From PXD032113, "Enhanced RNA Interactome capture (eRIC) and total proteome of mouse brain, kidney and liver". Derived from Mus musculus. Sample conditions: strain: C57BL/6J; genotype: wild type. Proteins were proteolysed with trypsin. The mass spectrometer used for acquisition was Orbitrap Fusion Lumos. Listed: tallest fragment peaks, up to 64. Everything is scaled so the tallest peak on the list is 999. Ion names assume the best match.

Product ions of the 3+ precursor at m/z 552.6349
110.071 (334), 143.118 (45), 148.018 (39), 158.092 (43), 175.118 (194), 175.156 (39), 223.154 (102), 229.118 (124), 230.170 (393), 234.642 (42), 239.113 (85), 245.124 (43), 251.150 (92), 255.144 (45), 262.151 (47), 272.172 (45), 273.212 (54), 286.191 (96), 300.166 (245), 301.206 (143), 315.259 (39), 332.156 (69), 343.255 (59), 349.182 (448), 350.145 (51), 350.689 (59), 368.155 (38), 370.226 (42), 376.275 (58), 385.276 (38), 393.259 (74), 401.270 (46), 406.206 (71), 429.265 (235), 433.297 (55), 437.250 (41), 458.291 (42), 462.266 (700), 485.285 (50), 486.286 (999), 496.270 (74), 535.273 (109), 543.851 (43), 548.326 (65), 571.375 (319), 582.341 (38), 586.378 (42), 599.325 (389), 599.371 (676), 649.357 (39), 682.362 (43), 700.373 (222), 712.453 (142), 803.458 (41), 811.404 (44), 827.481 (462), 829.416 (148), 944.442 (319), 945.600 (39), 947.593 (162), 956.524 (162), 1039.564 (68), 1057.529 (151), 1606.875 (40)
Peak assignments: y1 +R 175.12, y2 +S 262.15, y3 +S 349.18, y4 +I 462.27, y5 +H 599.33, y5 2+ 300.17, y6 +T 700.37, y6 2+ 350.69, y7 +E 829.42, y8 +D 944.44, y9 +L 1057.53, b1 +(+229.16)-A 301.21, b2 +Q 429.27, b3 +G 486.29, b4 +I 599.37, b5 +L 712.45, b6 +D 827.48, b7 +E 956.52, y1-NH3 158.09, y2-NH3 245.12, y3-NH3 332.16, y6-H2O 682.36, y7-H2O 811.40, y7-H2O 2+ 406.21, b4-NH3 582.34, b8-H2O 1039.56, a1 273.21, a2 401.27, a3 458.29, a4 571.38, internal HI-CO 223.15, internal LD 229.12, internal TH 239.11, internal HI 251.15, internal ETH-H2O 350.15, internal ETH 368.16, immonium H 110.07, intact tag 230.17
Assignment: (+229.16)-AQGILDETHISSR, very strong
Modifications: a TMT 6/10/11-plex tag on the N-terminus
Error: -0.8 ppm
Share of listed intensity explained: 84%
Protein: Nesprin-1 (Syne1, Q6ZWR6)
Location: 3660-3672
Taxon: Mus musculus